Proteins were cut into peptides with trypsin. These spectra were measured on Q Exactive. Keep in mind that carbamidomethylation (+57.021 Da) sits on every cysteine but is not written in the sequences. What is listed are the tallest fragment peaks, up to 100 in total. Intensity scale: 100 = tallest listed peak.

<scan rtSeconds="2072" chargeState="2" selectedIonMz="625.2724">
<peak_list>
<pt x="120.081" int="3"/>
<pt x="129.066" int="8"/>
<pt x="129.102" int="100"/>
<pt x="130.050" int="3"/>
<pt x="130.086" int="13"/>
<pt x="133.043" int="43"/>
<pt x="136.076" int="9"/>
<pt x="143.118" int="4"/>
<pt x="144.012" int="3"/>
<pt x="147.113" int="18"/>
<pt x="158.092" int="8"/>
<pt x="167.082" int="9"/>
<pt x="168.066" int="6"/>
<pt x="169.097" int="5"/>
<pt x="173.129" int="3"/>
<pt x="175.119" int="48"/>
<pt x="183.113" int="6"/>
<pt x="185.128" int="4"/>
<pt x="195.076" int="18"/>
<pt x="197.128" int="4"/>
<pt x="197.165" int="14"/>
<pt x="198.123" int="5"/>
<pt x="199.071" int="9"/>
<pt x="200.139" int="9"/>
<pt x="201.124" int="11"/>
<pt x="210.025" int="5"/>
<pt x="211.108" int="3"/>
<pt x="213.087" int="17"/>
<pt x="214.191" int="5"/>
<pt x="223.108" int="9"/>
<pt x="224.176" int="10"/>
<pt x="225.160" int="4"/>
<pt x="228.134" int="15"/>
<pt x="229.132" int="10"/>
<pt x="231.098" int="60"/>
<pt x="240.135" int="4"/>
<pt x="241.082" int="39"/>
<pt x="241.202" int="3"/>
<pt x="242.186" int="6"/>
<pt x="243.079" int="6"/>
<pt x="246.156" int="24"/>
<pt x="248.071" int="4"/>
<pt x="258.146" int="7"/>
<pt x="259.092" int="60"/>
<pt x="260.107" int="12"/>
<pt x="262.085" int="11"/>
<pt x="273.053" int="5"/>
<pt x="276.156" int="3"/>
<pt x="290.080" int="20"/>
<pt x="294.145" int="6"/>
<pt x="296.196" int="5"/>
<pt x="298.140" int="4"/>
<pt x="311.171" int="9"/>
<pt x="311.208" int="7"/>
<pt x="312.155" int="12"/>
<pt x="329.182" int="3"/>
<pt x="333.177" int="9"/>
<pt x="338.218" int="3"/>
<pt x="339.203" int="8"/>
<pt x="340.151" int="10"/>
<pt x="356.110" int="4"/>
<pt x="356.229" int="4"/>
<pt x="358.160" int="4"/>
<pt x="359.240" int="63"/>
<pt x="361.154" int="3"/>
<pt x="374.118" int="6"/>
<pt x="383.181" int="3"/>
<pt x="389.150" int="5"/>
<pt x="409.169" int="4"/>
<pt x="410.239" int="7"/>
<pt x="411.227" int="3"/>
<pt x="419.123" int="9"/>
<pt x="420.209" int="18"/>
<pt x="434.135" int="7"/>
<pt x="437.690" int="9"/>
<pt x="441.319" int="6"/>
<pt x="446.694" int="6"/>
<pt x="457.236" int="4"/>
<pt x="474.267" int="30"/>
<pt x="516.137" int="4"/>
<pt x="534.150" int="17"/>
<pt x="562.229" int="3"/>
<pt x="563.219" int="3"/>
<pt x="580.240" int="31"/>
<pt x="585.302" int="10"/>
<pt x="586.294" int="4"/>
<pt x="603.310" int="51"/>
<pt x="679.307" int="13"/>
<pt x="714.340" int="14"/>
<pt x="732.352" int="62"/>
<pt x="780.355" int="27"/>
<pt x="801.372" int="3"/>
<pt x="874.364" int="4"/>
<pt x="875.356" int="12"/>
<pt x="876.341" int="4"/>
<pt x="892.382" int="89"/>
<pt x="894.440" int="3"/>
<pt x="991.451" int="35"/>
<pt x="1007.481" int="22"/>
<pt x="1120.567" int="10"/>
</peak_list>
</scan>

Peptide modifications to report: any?
Negative.

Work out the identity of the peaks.
y(1) +R 175.119, y(2) +A 246.156, y(3) +I 359.240, y(4) +D 474.267, y(5) +E 603.310, y(6) +E 732.352, y(7) +C 892.382, y(7)²⁺ 446.694, y(8) +V 991.451, b(2) +EE 259.092, b(3) +V 358.160, y(1)-NH3 158.092, y(2)-NH3 229.132, y(4)-NH3 457.236, y(5)-H2O 585.302, y(6)-H2O 714.340, y(7)-NH3 875.356, y(7)-H2O²⁺ 437.690, b(2)-H2O 241.082, b(3)-H2O 340.151, a(2) 231.098, int IA 185.128, int VC 260.107, int CE-CO 262.085, int CE 290.080, int EED-H2O 356.110, int EED 374.118, int EVC 389.150, int CEE 419.123, int CEED 534.150, immonium C(cam) 133.043

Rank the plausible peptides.
EEVCEEDIAR, 0.99
Probable second peptide in the scan: KLNITVCSGEK, charge 2, m/z 624.83; its peaks: y(1) 147.113, b(2) 242.186, y(2) 276.156, y(3) 333.177, b(3) 356.229, y(4) 420.209, y(5) 580.240, y(6) 679.307, y(7) 780.355, y(9) 1007.481, y(10) 1120.567